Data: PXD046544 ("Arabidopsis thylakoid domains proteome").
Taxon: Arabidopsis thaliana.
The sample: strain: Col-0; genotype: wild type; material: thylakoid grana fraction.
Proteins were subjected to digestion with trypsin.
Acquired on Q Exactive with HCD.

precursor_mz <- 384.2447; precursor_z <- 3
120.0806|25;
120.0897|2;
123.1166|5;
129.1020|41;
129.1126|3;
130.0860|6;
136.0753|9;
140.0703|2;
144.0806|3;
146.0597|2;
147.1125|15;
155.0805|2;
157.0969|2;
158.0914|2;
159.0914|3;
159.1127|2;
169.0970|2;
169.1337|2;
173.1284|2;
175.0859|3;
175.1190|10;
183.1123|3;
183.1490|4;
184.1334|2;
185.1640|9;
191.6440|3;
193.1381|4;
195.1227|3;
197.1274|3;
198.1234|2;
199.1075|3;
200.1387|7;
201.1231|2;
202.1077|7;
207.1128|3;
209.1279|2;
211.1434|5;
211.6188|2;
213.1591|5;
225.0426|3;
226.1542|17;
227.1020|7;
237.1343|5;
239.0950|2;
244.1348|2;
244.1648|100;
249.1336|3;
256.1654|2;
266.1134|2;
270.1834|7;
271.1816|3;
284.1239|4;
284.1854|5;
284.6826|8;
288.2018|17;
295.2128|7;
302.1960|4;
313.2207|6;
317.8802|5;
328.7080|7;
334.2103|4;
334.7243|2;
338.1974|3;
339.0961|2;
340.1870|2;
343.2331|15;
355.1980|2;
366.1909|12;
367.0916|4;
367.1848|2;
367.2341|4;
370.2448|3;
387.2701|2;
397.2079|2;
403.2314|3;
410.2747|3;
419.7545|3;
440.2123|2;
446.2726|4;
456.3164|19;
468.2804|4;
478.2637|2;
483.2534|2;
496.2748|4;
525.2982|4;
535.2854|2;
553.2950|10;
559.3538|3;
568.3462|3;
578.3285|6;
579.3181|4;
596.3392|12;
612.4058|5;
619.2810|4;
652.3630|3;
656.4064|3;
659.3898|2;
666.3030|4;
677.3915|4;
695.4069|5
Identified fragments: y1-18 at 129.1020, y1-17 at 130.0860, y1 at 147.1125, b2-17 at 183.1123, b4-17^2 at 197.1274, b2 at 200.1387, y2-18 at 226.1542, y2 at 244.1648, PEG-18 internal at 266.1134, PEG internal at 284.1239, b3-18 at 295.2128, b3 at 313.2207, LPE internal at 340.1870, y3 at 343.2331, LPEG internal at 397.2079, b4 at 410.2747, y8^2 at 419.7545, y4 at 456.3164, KLPE internal at 468.2804, PEGVI internal at 496.2748, a6 at 568.3462, b6-18 at 578.3285, b6 at 596.3392, y6 at 612.4058, b7-18 at 677.3915, b7 at 695.4069
ID: AKLPEGVIVPK
Confidence: 0.99
Modified residues: none
Calculated mass: 1149.7121 Da
Bond coverage: 9 of 10
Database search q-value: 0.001
Neutral mass: 1149.712 Da
Peptide ends: one end was not made by the enzyme
Stretches of unproven order: A1-K2